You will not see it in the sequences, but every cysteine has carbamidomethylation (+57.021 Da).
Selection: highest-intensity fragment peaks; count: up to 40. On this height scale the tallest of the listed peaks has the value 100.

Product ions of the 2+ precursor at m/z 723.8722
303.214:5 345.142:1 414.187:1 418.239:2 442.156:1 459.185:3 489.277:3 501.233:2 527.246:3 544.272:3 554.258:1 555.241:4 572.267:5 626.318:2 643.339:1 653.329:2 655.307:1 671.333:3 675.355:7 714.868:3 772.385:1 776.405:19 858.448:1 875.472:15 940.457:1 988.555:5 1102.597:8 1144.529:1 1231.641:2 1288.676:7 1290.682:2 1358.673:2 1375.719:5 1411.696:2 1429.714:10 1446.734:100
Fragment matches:
303.214	y2 +KR
418.239	y3 +D
489.277	y4 +A
675.355	y5 +W
776.405	y6 +T
875.472	y7 +V
988.555	y8 +L
1102.597	y9 +N
1231.641	y10 +E
1288.676	y11 +G
345.142	b4
459.185	b5 +N
572.267	b6 +L
671.333	b7 +V
772.385	b8 +T
1144.529	b11 +WAD
858.448	y7-NH3
1358.673	y12-NH3
442.156	b5-NH3
554.258	b6-H2O
555.241	b6-NH3
653.329	b7-H2O
940.457	b9-H2O
544.272	a6
643.339	a7
714.868	parent-H2O²⁺
1446.734	parent
Shortlist:
1. ASGENLVTWADKR: high, 99%
PTMs: none; Intensity explained: 88%; Backbone bonds with an ion: 10 of 12; Neutral mass: 1445.730 Da

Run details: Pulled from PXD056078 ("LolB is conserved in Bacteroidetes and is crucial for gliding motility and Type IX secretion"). This sample is of Flavobacterium johnsoniae origin. The digesting enzyme was trypsin. The instrument used was timsTOF Pro.